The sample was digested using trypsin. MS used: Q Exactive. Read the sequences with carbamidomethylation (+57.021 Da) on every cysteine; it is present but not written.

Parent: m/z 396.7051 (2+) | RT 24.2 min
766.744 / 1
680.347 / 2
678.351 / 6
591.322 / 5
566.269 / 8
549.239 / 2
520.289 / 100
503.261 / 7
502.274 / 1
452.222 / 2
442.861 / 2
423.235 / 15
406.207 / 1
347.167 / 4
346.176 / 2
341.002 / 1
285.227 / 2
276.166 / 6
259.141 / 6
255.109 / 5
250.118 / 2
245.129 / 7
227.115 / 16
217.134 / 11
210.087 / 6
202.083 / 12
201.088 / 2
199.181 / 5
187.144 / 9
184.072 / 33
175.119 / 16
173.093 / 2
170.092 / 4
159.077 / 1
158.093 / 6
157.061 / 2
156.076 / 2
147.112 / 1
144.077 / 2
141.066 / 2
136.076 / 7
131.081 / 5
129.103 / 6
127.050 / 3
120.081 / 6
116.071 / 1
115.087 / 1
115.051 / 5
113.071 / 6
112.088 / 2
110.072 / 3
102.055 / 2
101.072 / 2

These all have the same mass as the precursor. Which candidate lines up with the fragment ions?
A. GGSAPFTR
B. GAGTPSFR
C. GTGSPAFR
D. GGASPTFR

Candidate A.

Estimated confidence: 99%
Peaks accounted for:
112.088  immonium R-NH3
115.051  b2
120.081  immonium F
131.081  int(SA-CO)
141.066  int(SA-H2O)
158.093  y1-NH3
159.077  int(SA)
175.119  y1
184.072  b3-H2O
202.083  b3
217.134  int(PF-CO)
245.129  int(PF)
255.109  b4-H2O
259.141  y2-NH3
276.166  y2
346.176  int(PFT)
406.207  y3-NH3
423.235  y3
502.274  y4-H2O
503.261  y4-NH3
520.289  y4
591.322  y5
678.351  y6